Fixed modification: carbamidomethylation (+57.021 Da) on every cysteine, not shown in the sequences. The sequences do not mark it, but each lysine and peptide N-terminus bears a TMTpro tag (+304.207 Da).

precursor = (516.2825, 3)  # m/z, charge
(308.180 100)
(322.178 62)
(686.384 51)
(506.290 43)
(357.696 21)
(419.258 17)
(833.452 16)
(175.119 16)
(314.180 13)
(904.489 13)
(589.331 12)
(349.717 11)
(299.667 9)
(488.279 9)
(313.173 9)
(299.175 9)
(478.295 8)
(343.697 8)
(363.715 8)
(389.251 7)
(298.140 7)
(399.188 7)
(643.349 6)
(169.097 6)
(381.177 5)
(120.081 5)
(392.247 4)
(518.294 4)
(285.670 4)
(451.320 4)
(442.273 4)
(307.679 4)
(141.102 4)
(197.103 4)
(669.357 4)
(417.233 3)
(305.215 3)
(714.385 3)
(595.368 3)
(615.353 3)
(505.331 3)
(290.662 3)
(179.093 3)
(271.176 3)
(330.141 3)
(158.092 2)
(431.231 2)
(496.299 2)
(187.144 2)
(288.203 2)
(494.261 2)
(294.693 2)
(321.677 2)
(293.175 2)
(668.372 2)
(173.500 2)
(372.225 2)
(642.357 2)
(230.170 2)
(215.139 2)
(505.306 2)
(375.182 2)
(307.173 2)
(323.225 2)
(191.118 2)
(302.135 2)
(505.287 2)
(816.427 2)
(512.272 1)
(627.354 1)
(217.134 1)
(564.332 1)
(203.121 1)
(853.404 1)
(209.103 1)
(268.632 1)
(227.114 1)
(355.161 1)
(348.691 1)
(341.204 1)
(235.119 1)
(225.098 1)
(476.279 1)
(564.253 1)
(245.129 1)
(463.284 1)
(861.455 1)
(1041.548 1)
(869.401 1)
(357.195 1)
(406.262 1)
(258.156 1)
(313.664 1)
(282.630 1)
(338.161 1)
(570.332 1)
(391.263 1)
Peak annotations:
175.119: y1+
288.203: y2+
389.251: y3+
518.294: y4+
589.331: y5+
686.384: y6+
343.697: y6++
833.452: y7+
417.233: y7++
904.489: y8+
1041.548: y9+
419.258: b1+
506.290: b2+
643.349: b3+
322.178: b3++
714.385: b4+
357.696: b4++
861.455: b5+
431.231: b5++
158.092: y1-NH3+
271.176: y2-NH3+
372.225: y3-NH3+
668.372: y6-H2O+
669.357: y6-NH3+
816.427: y7-NH3+
512.272: y9-H2O++
488.279: b2-H2O+
313.173: b3-H2O++
313.664: b3-NH3++
348.691: b4-H2O++
391.263: a1+
478.295: a2+
615.353: a3+
141.102: int(PA-CO)
169.097: int(PA)
187.144: int(TI-CO)
197.103: int(SH-CO)
209.103: int(HA)
215.139: int(TI)
217.134: int(FP-CO)
225.098: int(SH)
245.129: int(FP)
298.140: int(PAE)
302.135: int(AET)
399.188: int(PAET)
120.081: F immonium
305.215: tag ion
What it could be: {"NSHAFPAETIR": 0.99}
Molecular formula: C62[13C]7H108N18[15N]2O20; Bond coverage: 10 of 10; From protein: Leucine zipper protein 1 (Luzp1, Q9ESV1); Species: Rattus norvegicus; Precursor neutral mass: 1545.826 Da; Stretches of unproven order: none

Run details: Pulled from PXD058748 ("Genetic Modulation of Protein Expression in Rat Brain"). Organism(s): Rattus norvegicus. Sample details: material: whole brain. Digest: trypsin. The mass spectrometer used was Orbitrap Fusion, with HCD as the fragmentation method.